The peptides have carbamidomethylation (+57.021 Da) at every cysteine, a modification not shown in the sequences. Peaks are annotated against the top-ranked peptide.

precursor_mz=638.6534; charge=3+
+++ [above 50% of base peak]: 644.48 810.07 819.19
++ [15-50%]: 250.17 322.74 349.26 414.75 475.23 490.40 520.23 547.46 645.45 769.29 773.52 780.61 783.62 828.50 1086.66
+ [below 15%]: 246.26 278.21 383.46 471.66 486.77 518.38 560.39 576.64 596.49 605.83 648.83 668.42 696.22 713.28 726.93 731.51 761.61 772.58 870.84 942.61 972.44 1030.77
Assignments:
| m/z | ion |
|---|---|
| 490.40 | y4+ |
| 547.46 | y5+ |
| 644.48 | y6+ |
| 322.74 | y6++ |
| 731.51 | y7+ |
| 828.50 | y8+ |
| 486.77 | y10++ |
| 726.93 | y14++ |
| 783.62 | y15++ |
| 819.19 | y16++ |
| 278.21 | b2+ |
| 349.26 | b3+ |
| 942.61 | b8+ |
| 1086.66 | b10+ |
| 713.28 | b14++ |
| 761.61 | b15++ |
| 870.84 | b17++ |
| 810.07 | y16-H2O++ |
| 250.17 | a2+ |
| 645.45 | y6+ 13C |
Interpretation: NYALLHTESGPSPGPAFR (prob. 99%)
Mods: none
Chemical formula: C86H128N24O26
Monoisotopic mass: 1912.9432 Da
Mass error: -2.5 ppm
Share of listed intensity explained: 66%
Bond coverage: 11 of 17
Precursor neutral mass: 1912.938 Da

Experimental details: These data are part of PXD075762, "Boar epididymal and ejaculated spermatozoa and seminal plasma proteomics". The sample was taken from Sus scrofa domesticus. Sample details: strain: Pietrain; material: epididymal spermatozoa; health: mature fertile; fraction: gel band 14; extract: SDS extraction, SDS-PAGE in-gel tryptic digest. Enzymatic digestion was performed using trypsin. The mass spectrometer used was LTQ Orbitrap Velos, with CID as the fragmentation method. Fragments were measured at unit resolution, so match them within 0.5 m/z.